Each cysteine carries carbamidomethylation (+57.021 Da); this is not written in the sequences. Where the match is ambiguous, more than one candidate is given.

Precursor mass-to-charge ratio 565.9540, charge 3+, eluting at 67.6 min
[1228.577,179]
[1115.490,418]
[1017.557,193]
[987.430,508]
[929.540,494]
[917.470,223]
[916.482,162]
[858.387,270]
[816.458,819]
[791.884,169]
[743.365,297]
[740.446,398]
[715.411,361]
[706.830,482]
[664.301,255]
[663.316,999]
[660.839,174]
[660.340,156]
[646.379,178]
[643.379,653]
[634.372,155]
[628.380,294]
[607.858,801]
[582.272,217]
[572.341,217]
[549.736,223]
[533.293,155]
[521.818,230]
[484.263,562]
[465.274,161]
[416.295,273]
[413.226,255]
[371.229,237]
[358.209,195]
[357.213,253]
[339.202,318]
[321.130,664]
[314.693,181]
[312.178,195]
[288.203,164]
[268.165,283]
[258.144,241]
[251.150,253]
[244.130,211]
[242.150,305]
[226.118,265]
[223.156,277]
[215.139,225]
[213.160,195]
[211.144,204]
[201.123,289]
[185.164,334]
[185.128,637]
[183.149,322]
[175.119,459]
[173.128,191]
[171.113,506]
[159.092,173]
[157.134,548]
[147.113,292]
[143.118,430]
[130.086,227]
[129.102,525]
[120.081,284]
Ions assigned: y(1) +R 175.119, y(2) +H 312.178, y(3) +T 413.226, y(4) +A 484.263, y(6) +CV 743.365, y(7) +D 858.387, y(8) +E 987.430, y(9) +Q 1115.490, y(10) +L 1228.577, y(11)(2+) +P 663.316, y(12)(2+) +S 706.830, y(14)(2+) +GL 791.884, b(2) +LG 171.113, b(4) +LS 371.229, y(9)-NH3(2+) 549.736, a(2) 143.118, int GLS 258.144, int PLQ 339.202
Potential peptides:
- LGLSPLQEDCVATHR	near certain
PTMs: only the fixed ones; Explained intensity: 32%; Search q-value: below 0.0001; Protein match: Hexokinase-2 (Hk2, O08528); Protein's organism: Mus musculus

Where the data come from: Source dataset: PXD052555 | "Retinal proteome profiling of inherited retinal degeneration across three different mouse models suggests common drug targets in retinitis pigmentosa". Source species: Mus musculus. Sample conditions: material: retina; genotype: wild type; health: healthy; time: postnatal day 38; setting: dark rearing to postnatal day 28, then cyclic light rearing for 9 days; sex: female. The proteins had been digested by trypsin. The measurements used Q Exactive as the mass spectrometer and HCD for fragmentation.